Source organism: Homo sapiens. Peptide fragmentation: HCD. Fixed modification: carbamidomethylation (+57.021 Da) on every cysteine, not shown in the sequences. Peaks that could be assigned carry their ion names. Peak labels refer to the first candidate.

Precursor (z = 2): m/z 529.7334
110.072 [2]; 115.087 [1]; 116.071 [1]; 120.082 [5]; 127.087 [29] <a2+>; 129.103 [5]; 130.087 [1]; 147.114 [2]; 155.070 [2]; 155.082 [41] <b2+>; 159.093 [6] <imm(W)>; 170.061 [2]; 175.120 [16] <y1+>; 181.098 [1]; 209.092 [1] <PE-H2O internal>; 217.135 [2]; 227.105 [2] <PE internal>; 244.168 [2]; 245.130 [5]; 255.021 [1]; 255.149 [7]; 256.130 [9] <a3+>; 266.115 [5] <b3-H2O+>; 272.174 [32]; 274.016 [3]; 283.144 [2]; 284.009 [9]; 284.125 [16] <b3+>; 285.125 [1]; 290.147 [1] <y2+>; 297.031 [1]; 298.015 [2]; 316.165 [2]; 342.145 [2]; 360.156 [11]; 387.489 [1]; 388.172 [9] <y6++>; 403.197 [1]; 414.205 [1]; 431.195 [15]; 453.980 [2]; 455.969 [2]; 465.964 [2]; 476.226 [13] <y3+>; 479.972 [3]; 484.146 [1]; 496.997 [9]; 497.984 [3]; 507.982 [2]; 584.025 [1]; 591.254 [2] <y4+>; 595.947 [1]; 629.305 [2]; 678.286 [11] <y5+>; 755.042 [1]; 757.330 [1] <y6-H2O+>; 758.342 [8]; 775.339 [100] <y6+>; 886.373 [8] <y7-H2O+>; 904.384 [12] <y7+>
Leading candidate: GPEPSDWDR, very high
Mass error: +5.4 ppm
Explained intensity: 64%
Backbone bonds with an ion: 7 of 8
Source protein: Serine/threonine-protein phosphatase 2A regulatory subunit B'' subunit alpha (PPP2R3A, Q06190)
Residues: 1080-1088
Precursor neutral mass: 1057.452 Da
Order taken from the database: G1-P2